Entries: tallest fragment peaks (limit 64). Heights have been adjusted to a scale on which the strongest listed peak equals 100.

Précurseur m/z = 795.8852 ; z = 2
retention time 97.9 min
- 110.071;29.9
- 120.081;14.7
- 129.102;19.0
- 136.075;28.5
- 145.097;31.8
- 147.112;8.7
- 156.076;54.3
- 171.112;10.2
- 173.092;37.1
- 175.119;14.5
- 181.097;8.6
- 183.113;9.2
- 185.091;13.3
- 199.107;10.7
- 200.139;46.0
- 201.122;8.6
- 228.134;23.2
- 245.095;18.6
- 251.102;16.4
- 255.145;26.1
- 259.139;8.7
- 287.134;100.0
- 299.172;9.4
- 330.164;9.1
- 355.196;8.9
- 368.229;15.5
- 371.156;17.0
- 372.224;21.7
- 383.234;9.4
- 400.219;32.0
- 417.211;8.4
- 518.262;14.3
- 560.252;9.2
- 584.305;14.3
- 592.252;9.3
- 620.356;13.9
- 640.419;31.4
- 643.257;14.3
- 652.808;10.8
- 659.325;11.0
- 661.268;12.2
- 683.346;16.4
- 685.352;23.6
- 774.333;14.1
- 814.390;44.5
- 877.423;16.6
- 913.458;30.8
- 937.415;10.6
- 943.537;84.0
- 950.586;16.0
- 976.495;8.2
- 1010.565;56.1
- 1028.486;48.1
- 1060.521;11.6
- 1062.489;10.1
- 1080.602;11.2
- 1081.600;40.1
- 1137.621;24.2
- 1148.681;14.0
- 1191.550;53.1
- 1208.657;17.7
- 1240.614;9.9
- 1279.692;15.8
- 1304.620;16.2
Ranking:
  TANLYDVETSELVH | very strong, 99%
Molecular formula: C69H107N17O26; Matched intensity: 49%; Cleavages seen: 11 of 13; Protein: WD repeat-containing protein 37 (Wdr37, Q8CBE3); Residues: 306-319; Neutral mass: 1589.756 Da; Specificity: one end was not made by the enzyme
Ions assigned:
110.071,imm H
136.075,imm Y
145.097,a(2)
156.076,y(1)
173.092,b(2)
200.139,int. NL-CO
228.134,int. NL
255.145,y(2)
259.139,a(3)
287.134,b(3)
299.172,int. ANL
330.164,int. VET
368.229,y(3)
372.224,a(4)
400.219,b(4)
584.305,y(5)
685.352,y(6)
814.390,y(7)
913.458,y(8)
1028.486,y(9)
1191.550,y(10)

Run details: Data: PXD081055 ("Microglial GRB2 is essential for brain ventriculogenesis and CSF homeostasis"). The sample derives from Mus musculus. The study asks how loss of the adaptor protein GRB2 in microglia affects brain development and cerebrospinal fluid homeostasis. Whole brains from control (Grb2 fl/fl) mice and hydrocephalic mice with microglia-specific Grb2 deletion (Cx3cr1-Cre Grb2 fl/fl) were compared by label-free proteomics. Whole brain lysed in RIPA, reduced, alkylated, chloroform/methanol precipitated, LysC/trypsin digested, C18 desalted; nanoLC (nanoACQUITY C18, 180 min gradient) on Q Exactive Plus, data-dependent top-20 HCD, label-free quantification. The sample: material: whole brain; genotype: wild type (Grb2 fl/fl control). The digest was prepared with trypsin. Mass spectrometer: Q Exactive Plus. Fragmentation method: HCD.